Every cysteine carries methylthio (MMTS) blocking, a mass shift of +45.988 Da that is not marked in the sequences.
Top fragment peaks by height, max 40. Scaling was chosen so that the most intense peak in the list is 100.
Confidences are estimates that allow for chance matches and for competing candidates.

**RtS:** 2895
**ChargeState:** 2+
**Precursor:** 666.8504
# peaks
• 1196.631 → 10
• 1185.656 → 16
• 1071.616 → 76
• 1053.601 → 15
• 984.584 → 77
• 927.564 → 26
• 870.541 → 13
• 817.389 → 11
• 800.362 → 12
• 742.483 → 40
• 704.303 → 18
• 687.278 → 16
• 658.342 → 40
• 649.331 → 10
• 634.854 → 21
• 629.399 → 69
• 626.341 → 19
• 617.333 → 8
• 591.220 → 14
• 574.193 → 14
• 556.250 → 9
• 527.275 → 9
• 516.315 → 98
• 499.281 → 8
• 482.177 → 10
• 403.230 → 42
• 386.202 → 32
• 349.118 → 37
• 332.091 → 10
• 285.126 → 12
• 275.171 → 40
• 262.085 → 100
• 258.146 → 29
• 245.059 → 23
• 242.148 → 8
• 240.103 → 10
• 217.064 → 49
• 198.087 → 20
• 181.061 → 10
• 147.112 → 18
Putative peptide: M[Oxidation]NSGGQIILQQK [99%]
Modified residues: oxidation on M1; Molecular formula: C55H97N17O19S; Error: -0.4 ppm; Protein: CVNH domain-containing protein (HPBE_LOCUS6989, A0A3P7X8M9); Organism: Heligmosomoides polygyrus; Precursor neutral mass: 1331.686 Da
Annotation: 147.112 -> y(1) +K, 275.171 -> y(2) +Q, 403.230 -> y(3) +Q, 516.315 -> y(4) +L, 629.399 -> y(5) +I, 742.483 -> y(6) +I, 870.541 -> y(7) +Q, 927.564 -> y(8) +G, 984.584 -> y(9) +G, 1071.616 -> y(10) +S, 1185.656 -> y(11) +N, 262.085 -> b(2) +M[Oxidation]N, 349.118 -> b(3) +S, 591.220 -> b(6) +GGQ, 704.303 -> b(7) +I, 817.389 -> b(8) +I, 258.146 -> y(2)-NH3, 386.202 -> y(3)-NH3, 1053.601 -> y(10)-H2O, 198.087 -> b(2)-CH4SO, 245.059 -> b(2)-NH3, 332.091 -> b(3)-NH3, 574.193 -> b(6)-NH3, 687.278 -> b(7)-NH3, 800.362 -> b(8)-NH3, 634.854 -> precursor-CH4SO++, 658.342 -> precursor-NH3++

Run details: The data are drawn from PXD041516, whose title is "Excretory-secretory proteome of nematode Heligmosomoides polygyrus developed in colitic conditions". Sample organism: Heligmosomoides polygyrus bakeri. Experimental condition: material: excretory-secretory products; time: L4 stage (6 days post infection). Digestion enzyme: trypsin. The data come from LTQ Orbitrap Elite.